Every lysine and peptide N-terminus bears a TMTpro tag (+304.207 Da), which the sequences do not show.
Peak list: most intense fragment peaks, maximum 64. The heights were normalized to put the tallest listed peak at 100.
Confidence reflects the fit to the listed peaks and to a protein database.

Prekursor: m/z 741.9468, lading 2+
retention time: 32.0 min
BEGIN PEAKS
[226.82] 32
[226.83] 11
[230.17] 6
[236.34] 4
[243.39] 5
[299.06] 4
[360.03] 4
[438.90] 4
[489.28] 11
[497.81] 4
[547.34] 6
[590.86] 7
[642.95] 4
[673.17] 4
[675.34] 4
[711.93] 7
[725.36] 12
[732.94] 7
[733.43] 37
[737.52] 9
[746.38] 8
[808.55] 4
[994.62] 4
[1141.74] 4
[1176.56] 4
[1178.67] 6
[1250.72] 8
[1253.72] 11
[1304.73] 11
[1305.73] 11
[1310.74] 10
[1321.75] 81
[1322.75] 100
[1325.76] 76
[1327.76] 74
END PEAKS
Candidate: KAGEVSAGR - 0.98
Share of listed intensity explained: 17%
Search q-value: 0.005
From protein: Glutathione hydrolase proenzyme (ggt, Q6MHR2)
Position in protein: 372-380
Measured neutral mass: 1481.879 Da
Order not fixed by the main ion series: G3-E4, A7-R9
Matched peaks: 489.28: y5, 497.81: b4 2+, 547.34: b5 2+, 590.86: b6 2+, 675.34: y7, 732.94: parent-H2O 2+, 733.43: parent-NH3 2+, 737.52: b1, 746.38: y8, 808.55: b2, 994.62: b4

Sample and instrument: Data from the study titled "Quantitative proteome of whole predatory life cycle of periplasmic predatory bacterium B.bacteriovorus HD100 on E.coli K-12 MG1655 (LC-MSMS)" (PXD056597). The sample was taken from Bdellovibrio bacteriovorus HD100. The sample was digested using trypsin. Spectra from Orbitrap Fusion Lumos.